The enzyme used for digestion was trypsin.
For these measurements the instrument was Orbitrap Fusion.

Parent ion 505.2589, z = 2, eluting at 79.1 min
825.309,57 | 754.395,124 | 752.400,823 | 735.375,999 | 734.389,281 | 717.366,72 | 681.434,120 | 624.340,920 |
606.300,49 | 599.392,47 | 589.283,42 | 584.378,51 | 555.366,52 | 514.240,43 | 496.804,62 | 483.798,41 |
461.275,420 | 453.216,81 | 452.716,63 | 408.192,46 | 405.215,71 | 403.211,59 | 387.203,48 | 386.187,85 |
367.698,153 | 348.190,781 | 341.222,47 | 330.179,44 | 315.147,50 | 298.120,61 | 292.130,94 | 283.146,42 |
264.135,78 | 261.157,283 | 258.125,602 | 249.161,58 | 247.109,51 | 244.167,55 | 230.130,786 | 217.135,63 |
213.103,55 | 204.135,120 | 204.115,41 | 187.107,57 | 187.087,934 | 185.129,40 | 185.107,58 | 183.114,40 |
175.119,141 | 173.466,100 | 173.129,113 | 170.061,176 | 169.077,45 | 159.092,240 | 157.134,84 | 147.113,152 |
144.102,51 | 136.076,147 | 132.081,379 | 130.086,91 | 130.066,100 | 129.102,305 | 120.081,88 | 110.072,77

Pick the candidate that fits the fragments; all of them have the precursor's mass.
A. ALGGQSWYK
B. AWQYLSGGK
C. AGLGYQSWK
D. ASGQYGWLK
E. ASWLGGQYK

Option B. Match counts for b and y ions: 2 for A, 9 for B, 1 for C, 1 for D and 1 for E.

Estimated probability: 0.99
Fragment annotation: y1 +K = 147.113 | y2 +G = 204.135 | y3 +G = 261.157 | y4 +S = 348.190 | y5 +L = 461.275 | y6 +Y = 624.340 | y7 +Q = 752.400 | b2 +AW = 258.125 | b3 +Q = 386.187 | y1-18 = 129.102 | y1-17 = 130.086 | y2-17 = 187.107 | y4-18 = 330.179 | y7-18 = 734.389 | y7-17 = 735.375 | y7-18^2 = 367.698 | a2 = 230.130 | int QY-28 = 264.135 | int QY = 292.130 | int WQ = 315.147 | int QYL = 405.215 | Imm-Y = 136.076 | Imm-W = 159.092